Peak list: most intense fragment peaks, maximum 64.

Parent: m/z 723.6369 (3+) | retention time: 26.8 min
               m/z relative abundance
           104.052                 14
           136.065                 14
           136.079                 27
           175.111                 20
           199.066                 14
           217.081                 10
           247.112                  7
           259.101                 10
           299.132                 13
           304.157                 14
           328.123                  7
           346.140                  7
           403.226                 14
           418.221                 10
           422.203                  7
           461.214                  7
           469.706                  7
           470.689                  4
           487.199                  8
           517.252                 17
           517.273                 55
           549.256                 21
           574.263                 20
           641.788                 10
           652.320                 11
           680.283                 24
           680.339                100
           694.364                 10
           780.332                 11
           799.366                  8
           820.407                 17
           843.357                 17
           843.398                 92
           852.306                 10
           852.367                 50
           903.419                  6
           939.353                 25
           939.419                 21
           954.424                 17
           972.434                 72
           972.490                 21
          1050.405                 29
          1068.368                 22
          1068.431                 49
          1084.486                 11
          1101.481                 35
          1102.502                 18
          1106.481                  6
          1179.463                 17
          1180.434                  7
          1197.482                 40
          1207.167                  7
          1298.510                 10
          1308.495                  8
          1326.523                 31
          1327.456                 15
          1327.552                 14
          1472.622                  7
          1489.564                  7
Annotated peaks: y_2 +ER (304.157), y_3 +V (403.226), y_4 +N (517.273), y_5 +Y (680.339), y_6 +Y (843.398), y_6(2+) (422.203), y_7 +E (972.434), y_8 +E (1101.481), b_3 +RFN (418.221), b_4 +M (549.256), b_9 (1068.431), b_10 +E (1197.482), b_11 +E (1326.523), b_12 +Y (1489.564), y_7-H2O (954.424), b_9-H2O (1050.405), b_10-H2O (1179.463), b_10-NH3 (1180.434), b_11-H2O (1308.495), a_11 (1298.510), internal-SE (217.081), imm. M (104.052), imm. Y (136.079)
Ranked matches:
1. RFNMMGDSEEEYYNVER [almost certain, 99%]
Mods: none
Formula: C91H133N25O33S2
Calculated monoisotopic mass: 2167.8939 Da
Residues whose order the peaks leave open: R1-N3, M5-E9, E16-R17

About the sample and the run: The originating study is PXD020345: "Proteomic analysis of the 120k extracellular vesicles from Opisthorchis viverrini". Species: Opisthorchis viverrini. Experimental condition: material: 120k extracellular vesicles from adult worm excretory/secretory products; medium: RPMI 1640 with 1% glucose; extract: surface peptides (trypsin shaving). Digestion of the proteins employed trypsin. These spectra were measured on TripleTOF 6600.